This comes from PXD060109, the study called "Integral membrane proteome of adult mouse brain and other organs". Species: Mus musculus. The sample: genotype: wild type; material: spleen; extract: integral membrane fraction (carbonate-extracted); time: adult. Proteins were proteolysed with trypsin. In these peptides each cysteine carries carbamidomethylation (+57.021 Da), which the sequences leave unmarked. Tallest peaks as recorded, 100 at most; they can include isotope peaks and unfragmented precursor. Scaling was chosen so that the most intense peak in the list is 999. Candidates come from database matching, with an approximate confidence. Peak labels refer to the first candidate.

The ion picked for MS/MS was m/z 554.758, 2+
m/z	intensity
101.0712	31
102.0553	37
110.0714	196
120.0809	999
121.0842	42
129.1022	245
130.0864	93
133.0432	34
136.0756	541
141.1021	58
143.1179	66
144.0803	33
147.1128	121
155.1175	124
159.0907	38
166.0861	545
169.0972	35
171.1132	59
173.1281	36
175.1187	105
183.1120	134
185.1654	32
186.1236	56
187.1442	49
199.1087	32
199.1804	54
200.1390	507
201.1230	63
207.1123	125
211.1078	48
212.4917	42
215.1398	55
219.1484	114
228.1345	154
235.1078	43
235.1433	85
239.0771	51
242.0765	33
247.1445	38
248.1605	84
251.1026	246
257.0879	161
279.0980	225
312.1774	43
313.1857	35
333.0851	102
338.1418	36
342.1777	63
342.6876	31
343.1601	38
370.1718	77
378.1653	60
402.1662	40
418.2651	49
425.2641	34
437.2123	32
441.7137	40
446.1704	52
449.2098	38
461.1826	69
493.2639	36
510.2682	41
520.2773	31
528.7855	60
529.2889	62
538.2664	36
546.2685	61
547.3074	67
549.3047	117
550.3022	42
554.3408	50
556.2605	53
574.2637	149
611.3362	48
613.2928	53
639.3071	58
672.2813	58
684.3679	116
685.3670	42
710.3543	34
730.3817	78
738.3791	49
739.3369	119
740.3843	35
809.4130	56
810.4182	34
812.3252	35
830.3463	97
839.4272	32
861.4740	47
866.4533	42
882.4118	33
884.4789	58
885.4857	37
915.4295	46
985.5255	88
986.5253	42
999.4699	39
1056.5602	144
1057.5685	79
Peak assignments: 120.0809 [imm(F)]; 121.0842 [imm(F)+i]; 133.0432 [imm(C(cam))]; 166.0861 [y1]; 239.0771 [b2-H2O]; 257.0879 [b2]; 333.0851 [internal DCG]; 342.1777 [a3]; 370.1718 [b3]; 446.1704 [internal DCGL]; 461.1826 [internal KDCG]; 613.2928 [b5]; 739.3369 [y6]; 830.3463 [b7]
What it could be:
1. [+27.9949]-NNLKDCGLF | very likely
PTMs: formylation on the N-terminus; Formula: C47H73N13O16S; Monoisotopic mass: 1107.5019 Da; Bonds covered: 5 of 8; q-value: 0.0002; Neutral mass: 1107.501 Da